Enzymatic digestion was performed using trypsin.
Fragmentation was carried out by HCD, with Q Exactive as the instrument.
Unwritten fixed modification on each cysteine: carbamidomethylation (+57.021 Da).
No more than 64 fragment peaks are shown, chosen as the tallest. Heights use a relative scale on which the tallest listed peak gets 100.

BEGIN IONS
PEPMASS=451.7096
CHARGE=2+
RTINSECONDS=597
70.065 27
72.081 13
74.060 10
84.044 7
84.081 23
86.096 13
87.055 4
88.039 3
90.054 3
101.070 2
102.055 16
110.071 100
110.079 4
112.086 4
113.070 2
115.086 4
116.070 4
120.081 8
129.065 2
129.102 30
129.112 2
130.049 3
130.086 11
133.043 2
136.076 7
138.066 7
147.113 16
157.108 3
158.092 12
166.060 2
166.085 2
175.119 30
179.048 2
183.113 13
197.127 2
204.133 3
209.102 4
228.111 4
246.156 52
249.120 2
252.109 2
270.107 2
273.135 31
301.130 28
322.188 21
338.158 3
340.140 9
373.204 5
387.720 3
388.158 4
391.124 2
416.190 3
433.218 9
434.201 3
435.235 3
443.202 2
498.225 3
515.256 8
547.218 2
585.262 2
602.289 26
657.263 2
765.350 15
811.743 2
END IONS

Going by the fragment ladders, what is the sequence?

Neutral precursor mass: 901.405 Da, from m/z 451.7096 at charge 2+.

The y series is read from the C-terminus and starts from water plus a proton (19.018):
y1 175.119: +156.101 = R
y2 246.156: +71.037 = A
y? 515.256: +269.100 = a gap, left open
y? 602.289: +87.033 = S
y? 765.350: +163.061 = Y
From the final y ion to the whole peptide (MH+): 137.06 = H

b series, reading in from the N-terminus, initial value a proton (1.007):
b2 301.130: +300.123 = a mass that would fit H + Y, or N + W
b3 388.158: +87.028 = S
b? 657.263: +269.105 = a gap, left open
From the last b ion to the whole peptide (MH+, less water): 227.14 = a mass that would fit A + R, or L/I + N, or Q + V

So far the sequence reads HYS[gap 269.105]AR, with masses in place of the unread parts.

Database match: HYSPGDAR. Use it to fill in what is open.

PGD accounts for the 269.105 gap (calc. 269.101).
Calculated mass 901.404 Da; observed 901.405 Da.

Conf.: 98%
Ions assigned: 110.071 immonium H | 246.156 y2 | 273.135 a2 | 175.119 y1 | 301.130 b2 | 70.065 immonium P | 602.289 y6 | 765.350 y7 | 158.092 y1-NH3 | 515.256 y5 | 136.076 immonium Y | 388.158 b3 | 112.086 immonium R-NH3 | 88.039 immonium D | 498.225 y5-NH3 | 157.108 y1-H2O | 585.262 y6-NH3 | 270.107 internal PGD | 657.263 b6